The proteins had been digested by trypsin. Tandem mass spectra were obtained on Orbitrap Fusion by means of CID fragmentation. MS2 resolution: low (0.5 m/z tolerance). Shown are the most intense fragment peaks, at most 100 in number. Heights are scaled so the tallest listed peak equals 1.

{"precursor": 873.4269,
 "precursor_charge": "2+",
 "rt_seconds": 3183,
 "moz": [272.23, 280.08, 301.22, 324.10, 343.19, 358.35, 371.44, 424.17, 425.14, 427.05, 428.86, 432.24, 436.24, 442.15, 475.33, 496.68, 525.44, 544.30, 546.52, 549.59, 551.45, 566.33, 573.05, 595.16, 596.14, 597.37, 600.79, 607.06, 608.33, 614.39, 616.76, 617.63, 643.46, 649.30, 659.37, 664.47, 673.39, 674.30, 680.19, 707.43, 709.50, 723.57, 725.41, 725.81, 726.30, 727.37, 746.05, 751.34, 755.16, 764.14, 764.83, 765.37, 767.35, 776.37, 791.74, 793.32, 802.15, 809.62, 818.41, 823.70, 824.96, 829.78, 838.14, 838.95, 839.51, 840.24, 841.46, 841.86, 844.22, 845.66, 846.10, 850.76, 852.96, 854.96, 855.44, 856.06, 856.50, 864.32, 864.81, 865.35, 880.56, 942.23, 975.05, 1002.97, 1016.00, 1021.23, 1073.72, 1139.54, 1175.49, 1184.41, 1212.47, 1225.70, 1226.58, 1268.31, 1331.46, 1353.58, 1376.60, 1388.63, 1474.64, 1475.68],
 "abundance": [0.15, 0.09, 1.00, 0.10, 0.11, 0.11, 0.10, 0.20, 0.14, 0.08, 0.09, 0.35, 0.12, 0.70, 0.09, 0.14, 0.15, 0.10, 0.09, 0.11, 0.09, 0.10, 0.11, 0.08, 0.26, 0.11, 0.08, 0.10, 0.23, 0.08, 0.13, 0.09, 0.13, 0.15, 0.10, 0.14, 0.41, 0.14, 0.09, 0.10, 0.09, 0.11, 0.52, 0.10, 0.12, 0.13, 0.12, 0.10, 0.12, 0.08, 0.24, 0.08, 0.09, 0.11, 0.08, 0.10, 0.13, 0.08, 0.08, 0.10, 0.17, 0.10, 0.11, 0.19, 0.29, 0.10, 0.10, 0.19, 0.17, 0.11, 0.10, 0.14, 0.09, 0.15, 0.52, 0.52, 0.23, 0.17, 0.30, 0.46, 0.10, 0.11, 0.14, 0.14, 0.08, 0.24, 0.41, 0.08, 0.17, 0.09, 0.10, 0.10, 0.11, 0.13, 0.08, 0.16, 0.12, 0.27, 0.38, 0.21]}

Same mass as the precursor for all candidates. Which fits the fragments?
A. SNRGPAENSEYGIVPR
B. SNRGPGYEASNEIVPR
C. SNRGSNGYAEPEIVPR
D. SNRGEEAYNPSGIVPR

D (SNRGEEAYNPSGIVPR).

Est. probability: 0.99
Fragment assignments: {"y2": 272.23, "y7": 725.41, "y8": 839.51, "y10": 1073.72, "y12": 1331.46, "y13": 1388.63, "b3": 358.35, "b5": 544.30, "b6": 673.39, "b9": 1021.23, "b14": 1474.64, "y7-H2O": 707.43, "b7-NH3": 727.37, "precursor-H2O²⁺": 864.32, "precursor-NH3²⁺": 865.35, "b6 13C": 674.30, "b14 13C": 1475.68}